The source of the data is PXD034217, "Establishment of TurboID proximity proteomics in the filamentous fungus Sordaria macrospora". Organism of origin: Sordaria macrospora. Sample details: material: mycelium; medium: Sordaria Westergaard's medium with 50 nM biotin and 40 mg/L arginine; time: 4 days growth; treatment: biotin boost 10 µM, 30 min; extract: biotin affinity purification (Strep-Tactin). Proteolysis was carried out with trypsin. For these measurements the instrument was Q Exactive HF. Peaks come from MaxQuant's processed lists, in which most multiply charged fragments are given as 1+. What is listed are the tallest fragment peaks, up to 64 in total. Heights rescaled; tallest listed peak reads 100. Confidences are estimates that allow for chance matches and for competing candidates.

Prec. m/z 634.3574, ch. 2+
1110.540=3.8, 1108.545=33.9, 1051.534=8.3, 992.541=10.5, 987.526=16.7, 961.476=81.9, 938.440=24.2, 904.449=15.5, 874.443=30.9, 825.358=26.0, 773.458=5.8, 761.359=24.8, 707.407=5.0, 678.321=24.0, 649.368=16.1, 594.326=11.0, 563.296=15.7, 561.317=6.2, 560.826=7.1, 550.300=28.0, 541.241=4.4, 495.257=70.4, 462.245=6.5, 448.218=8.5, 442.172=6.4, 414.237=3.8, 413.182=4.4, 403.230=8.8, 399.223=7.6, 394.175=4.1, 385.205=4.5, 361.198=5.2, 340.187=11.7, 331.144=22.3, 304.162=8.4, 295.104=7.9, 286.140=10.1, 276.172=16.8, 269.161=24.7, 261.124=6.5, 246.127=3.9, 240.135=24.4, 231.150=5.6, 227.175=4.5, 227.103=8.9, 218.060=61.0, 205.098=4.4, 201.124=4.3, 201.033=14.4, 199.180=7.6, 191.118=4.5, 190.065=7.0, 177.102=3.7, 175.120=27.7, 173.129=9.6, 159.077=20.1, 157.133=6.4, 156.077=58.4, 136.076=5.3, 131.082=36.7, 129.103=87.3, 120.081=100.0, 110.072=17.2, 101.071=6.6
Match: FKGDIIVPELH
Assignment confidence: 99%
PTMs: none | Theoretical neutral mass: 1266.6972 Da | Matched intensity: 32% | Bonds covered: 8 of 10 | Protein match: Pyruvate carboxylase (SMACR_05967, A0A8S8ZUM7) | Location: 487-497 | Taxon: Sordaria macrospora | Measured neutral mass: 1266.700 Da | Specificity: one end was not made by the enzyme | Residues the ladder does not order: G3-D4, P8-E9
Peak identities:
immonium H 110.072
immonium F 120.081
y_1 156.077
y_2 269.161
b_2 276.172
GDI internal 286.140
PEL internal 340.187
GDII internal 399.223
KGDI internal 414.237
b_4 448.218
y_4 495.257
y_10++ 560.826
y_5 594.326
y_6 707.407
b_7 773.458
y_9 992.541